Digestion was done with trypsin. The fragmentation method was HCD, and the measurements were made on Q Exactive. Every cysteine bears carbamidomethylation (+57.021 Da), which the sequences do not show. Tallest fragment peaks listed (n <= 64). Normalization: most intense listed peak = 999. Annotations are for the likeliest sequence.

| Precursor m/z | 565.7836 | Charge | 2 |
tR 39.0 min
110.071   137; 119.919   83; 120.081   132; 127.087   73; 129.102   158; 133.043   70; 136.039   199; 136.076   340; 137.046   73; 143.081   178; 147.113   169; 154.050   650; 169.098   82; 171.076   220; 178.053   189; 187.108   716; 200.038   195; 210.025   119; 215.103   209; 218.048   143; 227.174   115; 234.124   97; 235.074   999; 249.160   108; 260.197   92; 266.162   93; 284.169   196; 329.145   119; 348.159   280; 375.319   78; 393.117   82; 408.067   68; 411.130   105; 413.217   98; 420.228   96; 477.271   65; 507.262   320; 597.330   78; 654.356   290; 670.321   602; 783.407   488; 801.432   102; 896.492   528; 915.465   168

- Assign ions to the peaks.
  147.113 y1 +K | 260.197 y2 +L | 420.228 y3 +C | 507.262 y4 +S | 670.321 y5 +Y | 783.407 y6 +I | 896.492 y7 +I | 235.074 b2 +SM[Oxidation] | 348.159 b3 +I | 129.102 y1-H2O | 171.076 b2-CH4SO | 227.174 II internal | 411.130 YSC internal | 477.271 IIYS internal | 133.043 immonium C(cam) | 136.076 immonium Y

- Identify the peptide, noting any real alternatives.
  SM[Oxidation]IIYSCLK
How sure: very strong, 99%

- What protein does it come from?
  Signal transducer and activator of transcription 1-alpha/beta (STAT1, P42224), residues 102 to 110.